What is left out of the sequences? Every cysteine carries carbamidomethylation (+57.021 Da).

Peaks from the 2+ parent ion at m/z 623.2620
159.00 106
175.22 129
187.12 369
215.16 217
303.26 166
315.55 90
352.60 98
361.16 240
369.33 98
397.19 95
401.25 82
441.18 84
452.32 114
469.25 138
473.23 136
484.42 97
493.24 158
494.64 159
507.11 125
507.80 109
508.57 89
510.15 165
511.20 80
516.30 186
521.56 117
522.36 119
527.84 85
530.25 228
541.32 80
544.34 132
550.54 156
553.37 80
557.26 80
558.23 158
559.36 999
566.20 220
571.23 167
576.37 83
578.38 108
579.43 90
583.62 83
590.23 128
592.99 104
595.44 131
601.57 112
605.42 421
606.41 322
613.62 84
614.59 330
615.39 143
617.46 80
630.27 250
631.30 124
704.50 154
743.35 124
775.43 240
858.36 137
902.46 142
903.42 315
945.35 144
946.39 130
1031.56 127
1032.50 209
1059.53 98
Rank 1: DANSDIHCGEK (near certain)
Calculated monoisotopic mass: 1244.5092 Da
Error: +0.2 ppm
Bonds covered: 6 of 10
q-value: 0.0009
Order not shown by the fragments: D1-A2, C8-K11
Ions assigned: 187.12: b(2), 614.59: prec-H2O++, 630.27: y(5), 530.25: y(9)++, 493.24: y(4), 945.35: y(8), 858.36: y(7), 473.23: y(8)++, 631.30: y(5) isotope, 743.35: y(6), 159.00: a(2), 1059.53: y(9)

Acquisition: The protease here was trypsin. Instrument used: Orbitrap Fusion Lumos. Fragmentation used: HCD. Low-resolution MS/MS; allow 0.5 m/z on fragment masses.